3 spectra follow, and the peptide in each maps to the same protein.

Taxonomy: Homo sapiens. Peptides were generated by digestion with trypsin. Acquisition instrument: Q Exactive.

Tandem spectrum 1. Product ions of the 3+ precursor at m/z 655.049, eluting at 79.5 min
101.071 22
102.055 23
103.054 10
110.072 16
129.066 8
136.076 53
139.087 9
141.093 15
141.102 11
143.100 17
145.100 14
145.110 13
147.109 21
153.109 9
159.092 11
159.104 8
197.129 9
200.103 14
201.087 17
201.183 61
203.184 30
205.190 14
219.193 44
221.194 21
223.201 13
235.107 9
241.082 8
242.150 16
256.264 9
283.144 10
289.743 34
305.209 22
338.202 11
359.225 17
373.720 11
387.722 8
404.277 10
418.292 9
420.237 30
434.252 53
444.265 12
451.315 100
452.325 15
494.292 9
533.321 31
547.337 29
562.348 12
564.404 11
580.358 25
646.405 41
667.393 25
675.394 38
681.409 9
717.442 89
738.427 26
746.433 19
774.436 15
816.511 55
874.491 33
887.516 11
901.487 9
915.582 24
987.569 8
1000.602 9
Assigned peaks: 451.315 y_1; 717.442 b_4; 816.511 b_5; 136.076 imm(Y); 646.405 b_3; 533.321 b_2; 420.237 b_1; 738.427 y_4; 580.358 y_2; 915.582 b_6; 102.055 imm(E); 305.209 cleaved tag; 562.348 y_2-H2O; 901.487 y_5; 681.409 y_3
Putative peptide: [iTRAQ8plex]-DLLAVVFYGTEK[iTRAQ8plex], 99%

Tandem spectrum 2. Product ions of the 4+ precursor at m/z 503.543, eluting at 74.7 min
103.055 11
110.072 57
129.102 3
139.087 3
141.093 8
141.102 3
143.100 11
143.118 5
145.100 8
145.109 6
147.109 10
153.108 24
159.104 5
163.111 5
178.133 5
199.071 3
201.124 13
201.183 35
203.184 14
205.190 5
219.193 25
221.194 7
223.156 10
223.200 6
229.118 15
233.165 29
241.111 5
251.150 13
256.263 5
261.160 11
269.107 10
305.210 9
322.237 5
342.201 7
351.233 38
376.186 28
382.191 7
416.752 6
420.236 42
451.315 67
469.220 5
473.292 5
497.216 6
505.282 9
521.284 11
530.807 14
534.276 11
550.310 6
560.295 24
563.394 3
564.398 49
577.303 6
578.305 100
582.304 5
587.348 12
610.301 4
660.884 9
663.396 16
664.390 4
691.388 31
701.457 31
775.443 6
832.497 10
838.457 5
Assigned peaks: 578.305 b_3; 451.315 y_1; 110.072 imm(H); 564.398 y_2; 420.236 b_1; 351.233 y_3++; 691.388 b_4; 701.457 y_3; 233.165 int(IF-CO); 376.186 int(FLD); 560.295 b_3-H2O; 663.396 a_4; 229.118 int(LD); 530.807 y_6++; 201.124 int(LD-CO); 251.150 int(HL); 587.348 y_7++; 521.284 b_2; 261.160 int(IF); 269.107 int(MH); 223.156 int(HL-CO); 832.497 y_4; 305.210 cleaved tag; 660.884 y_8++; 342.201 int(LDL); 382.191 int(LMH); 497.216 int(DLMH); 416.752 y_4++; 550.310 a_3; 838.457 b_5; 473.292 y_5++; 241.111 int(MH-CO)
Putative peptide: [iTRAQ8plex]-DTGIFLDLMHLK[iTRAQ8plex], 99%

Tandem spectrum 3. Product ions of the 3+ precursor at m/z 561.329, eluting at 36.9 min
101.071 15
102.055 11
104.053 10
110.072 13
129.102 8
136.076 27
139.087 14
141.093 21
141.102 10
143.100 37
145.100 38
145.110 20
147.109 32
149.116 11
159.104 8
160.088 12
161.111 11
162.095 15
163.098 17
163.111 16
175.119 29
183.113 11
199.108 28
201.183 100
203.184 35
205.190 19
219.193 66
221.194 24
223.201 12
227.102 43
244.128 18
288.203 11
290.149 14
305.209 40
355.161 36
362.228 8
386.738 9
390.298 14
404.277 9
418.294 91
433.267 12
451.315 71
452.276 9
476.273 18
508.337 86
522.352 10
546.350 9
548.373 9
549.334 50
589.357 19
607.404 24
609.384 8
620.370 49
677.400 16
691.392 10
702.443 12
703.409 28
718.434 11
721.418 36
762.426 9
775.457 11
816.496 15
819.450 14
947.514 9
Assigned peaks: 418.294 b_1; 508.337 y_2; 451.315 y_1; 549.334 b_2; 620.370 b_3; 305.209 cleaved tag; 721.418 b_4; 355.161 int(PEQ); 703.409 b_4-H2O; 607.404 y_3; 101.071 imm(Q); 390.298 a_1; 102.055 imm(E); 718.434 y_4-NH3; 104.053 imm(M); 947.514 b_6
Putative peptide: [iTRAQ8plex]-IMATPEQVGK[iTRAQ8plex], 99%

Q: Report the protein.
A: X-ray repair cross-complementing protein 6 (XRCC6, P12956).

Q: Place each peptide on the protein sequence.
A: DLLAVVFYGTEK (81-92), DTGIFLDLMHLK (195-206), IMATPEQVGK (452-461).

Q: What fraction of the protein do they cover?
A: Residues covered: 34; residues in the protein: 609; coverage: 6%.